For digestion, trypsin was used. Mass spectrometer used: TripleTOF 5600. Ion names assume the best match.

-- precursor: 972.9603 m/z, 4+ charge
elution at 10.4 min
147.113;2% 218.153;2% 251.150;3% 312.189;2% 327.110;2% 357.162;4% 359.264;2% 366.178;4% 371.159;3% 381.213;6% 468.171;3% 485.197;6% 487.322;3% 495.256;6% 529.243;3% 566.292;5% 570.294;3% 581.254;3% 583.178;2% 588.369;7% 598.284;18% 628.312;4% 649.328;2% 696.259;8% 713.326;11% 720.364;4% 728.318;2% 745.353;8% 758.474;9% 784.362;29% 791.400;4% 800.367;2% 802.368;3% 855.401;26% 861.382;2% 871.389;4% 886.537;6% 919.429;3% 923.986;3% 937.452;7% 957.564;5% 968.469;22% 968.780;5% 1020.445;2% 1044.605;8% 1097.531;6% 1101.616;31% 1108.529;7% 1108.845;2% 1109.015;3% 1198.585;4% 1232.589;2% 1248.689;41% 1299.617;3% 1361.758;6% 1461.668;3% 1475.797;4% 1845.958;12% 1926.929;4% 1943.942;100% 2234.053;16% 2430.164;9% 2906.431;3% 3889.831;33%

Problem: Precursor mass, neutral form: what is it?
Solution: Taking the proton mass 1.00728 off the m/z and then multiplying by 4 gives 3887.812 Da.

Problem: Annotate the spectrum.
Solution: 147.113 [y1 +K], 218.153 [y2 +A], 381.213 [y3 +Y], 495.256 [y4 +N], 566.292 [y5 +A], 713.326 [y6 +M(+15.99)], 357.162 [y6^2+], 784.362 [y7 +A], 855.401 [y8 +A], 968.469 [y9 +L], 1097.531 [y10 +E], 1198.585 [y11 +T], 1299.617 [y12 +T], 251.150 [b2 +IH], 366.178 [b3 +D], 529.243 [b4 +Y], 628.312 [b5 +V], 800.367 [b7 +GN(+0.98)], 1020.445 [b9 +GY], 1232.589 [b11 +VI], 2234.053 [b20], 745.353 [b20^3+], 2430.164 [b22 +PV], 1108.529 [b30^3+], 649.328 [y6-CH4SO], 720.364 [y7-CH4SO], 791.400 [y8-CH4SO], 1109.015 [b20-NH3^2+]

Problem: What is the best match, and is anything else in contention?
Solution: IHDYVGN(+0.98)GYVILFSHPGDFTPVC(+57.02)TTELAAM(+15.99)ANYAK (probable, 95%)

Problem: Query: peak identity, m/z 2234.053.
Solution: That peak, m/z 2234.053, is b20: the first 20 residues (IHDYVGNGYVILFSHPGDFT), charge 1+.